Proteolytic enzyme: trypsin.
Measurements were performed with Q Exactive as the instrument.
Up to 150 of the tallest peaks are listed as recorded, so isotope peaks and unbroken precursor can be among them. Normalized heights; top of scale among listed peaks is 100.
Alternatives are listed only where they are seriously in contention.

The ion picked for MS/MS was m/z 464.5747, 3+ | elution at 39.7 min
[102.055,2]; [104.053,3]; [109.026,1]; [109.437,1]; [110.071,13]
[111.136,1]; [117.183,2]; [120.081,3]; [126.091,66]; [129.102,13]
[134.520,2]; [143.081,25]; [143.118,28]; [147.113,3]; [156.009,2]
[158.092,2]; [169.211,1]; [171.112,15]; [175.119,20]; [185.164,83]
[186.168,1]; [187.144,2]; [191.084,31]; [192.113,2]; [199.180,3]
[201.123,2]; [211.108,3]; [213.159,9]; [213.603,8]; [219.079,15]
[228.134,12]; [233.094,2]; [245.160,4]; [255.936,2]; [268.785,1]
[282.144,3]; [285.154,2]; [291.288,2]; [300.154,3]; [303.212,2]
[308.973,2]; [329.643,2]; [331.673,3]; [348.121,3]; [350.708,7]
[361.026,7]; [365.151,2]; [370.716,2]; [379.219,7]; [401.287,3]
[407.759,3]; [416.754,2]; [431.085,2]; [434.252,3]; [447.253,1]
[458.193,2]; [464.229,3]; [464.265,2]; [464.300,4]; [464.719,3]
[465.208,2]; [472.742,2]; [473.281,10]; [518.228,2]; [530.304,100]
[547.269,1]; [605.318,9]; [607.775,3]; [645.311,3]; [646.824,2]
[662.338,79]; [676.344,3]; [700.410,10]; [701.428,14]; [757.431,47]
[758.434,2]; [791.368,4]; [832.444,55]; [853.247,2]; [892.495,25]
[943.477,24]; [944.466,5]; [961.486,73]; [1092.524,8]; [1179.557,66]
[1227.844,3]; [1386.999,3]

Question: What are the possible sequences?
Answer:
  VISMEK[Acetyl]GGNMKR, probability 0.99

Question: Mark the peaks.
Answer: Imm-E at 102.06; Imm-M at 104.05; Imm-K(ac)-NH3 at 126.09; Imm-K(ac) at 143.12; y1-NH3 at 158.09; y1 at 175.12; a2 at 185.16; a2 iso1 at 186.17; int(SM-CO) at 191.08; int(IS) at 201.12; b2 at 213.16; int(SM) at 219.08; int(K[Acetyl]G) at 228.13; int(EK[Acetyl]-H2O) at 282.14; int(K[Acetyl]GG) at 285.15; int(EK[Acetyl]) at 300.15; y2 at 303.21; y6^2 at 331.67; int(SME) at 348.12; y3 at 434.25; int(SMEK[Acetyl]) at 518.23; y5 at 605.32; y6-NH3 at 645.31; y11^2 at 646.82; y6 at 662.34; y7 at 832.44; y8-H2O at 943.48; y8-NH3 at 944.47; y8 at 961.49; y9 at 1092.52; y10 at 1179.56

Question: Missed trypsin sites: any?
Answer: 1 missed, following K11.

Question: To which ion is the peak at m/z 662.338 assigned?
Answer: The signal at m/z 662.338 is annotated y6: the last 6 residues (GGNMKR), charge 1+.

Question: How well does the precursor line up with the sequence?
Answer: theoretical_mz=464.5760; error=-2.7 ppm.